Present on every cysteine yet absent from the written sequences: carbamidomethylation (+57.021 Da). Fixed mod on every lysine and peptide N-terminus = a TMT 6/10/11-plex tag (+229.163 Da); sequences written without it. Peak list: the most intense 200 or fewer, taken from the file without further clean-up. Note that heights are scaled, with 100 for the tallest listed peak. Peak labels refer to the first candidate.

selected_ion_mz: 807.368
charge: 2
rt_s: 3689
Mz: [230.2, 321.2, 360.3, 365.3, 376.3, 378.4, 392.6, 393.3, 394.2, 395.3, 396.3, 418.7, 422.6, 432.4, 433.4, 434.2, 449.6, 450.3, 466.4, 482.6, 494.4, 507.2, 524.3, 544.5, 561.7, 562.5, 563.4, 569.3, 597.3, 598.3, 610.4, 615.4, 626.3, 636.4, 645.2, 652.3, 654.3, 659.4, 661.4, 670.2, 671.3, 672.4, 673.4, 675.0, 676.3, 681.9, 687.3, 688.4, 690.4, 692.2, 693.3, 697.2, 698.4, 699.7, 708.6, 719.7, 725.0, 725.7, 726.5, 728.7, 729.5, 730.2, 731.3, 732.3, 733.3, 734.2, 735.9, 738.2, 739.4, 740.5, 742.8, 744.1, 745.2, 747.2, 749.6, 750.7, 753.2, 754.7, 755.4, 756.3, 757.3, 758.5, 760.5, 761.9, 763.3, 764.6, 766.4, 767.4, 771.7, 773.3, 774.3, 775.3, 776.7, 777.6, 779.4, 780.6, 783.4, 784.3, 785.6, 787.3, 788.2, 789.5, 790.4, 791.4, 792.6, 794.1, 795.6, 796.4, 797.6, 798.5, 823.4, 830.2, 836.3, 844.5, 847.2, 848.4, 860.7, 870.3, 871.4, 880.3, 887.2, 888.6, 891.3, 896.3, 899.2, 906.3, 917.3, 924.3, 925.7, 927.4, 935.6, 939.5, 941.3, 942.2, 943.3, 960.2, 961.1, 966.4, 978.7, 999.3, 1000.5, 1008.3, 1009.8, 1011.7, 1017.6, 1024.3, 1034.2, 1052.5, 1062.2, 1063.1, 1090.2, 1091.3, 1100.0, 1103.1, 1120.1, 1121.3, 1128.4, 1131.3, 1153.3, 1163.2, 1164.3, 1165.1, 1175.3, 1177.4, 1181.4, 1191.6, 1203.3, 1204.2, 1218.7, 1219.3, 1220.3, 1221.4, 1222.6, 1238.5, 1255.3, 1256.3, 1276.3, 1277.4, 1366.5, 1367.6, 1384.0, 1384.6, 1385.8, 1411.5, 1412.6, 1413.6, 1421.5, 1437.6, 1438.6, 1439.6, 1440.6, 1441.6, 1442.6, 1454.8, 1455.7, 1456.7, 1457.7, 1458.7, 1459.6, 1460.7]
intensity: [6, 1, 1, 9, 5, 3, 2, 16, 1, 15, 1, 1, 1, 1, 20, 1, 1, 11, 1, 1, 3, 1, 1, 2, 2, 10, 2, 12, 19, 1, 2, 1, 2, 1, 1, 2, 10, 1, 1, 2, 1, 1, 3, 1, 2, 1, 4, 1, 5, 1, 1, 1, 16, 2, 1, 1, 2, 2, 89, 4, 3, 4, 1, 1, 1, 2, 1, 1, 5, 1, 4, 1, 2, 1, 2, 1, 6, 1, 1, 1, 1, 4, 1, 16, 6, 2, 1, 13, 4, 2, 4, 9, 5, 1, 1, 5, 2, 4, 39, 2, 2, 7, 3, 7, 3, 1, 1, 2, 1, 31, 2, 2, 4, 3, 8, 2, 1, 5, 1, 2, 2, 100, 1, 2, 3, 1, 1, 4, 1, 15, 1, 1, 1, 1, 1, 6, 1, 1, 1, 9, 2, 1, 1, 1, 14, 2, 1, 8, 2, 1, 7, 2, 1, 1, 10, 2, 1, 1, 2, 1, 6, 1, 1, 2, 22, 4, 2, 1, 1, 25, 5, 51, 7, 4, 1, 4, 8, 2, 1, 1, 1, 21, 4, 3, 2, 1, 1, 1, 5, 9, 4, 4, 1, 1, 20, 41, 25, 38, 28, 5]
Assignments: y3 = 395.3; y5 = 687.3; y6 = 847.2; y9 = 1221.4; b1 = 393.3; b2 = 494.4; b3 = 654.3; b4 = 767.4; b5 = 927.4; b7 = 1219.3; b8 = 1276.3; b9 = 1439.6; a1 = 365.3; a3 = 626.3; a4 = 739.4; a7 = 1191.6; parent-H2O²⁺ = 798.5; b1 iso1 = 394.2; y3 iso1 = 396.3; y5 iso1 = 688.4; b7 iso1 = 1220.3; b8 iso1 = 1277.4; b9 iso1 = 1440.6
Putative peptide: YTCICYEGYR (confidence 0.99)
Modifications: only the fixed ones
Elemental formula: C68[13C]4H105N16[15N]O21S2
Protein: Latent-transforming growth factor beta-binding protein 1 (LTBP1, Q14766)
Measured neutral mass: 1612.721 Da
Order not shown by the fragments: Y6-E7

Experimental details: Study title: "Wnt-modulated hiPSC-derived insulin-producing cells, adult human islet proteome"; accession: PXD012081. The sample is from Homo sapiens. Sample conditions: run type: fraction series; material: hiPSC-derived pancreatic endocrine cells and adult pancreatic islets (mixed in TMT pool); extract: basic pH reversed-phase peptide fraction. Digestion: trypsin. Instrument and fragmentation method: Orbitrap Fusion, CID. Low-resolution MS/MS; allow 0.5 m/z on fragment masses.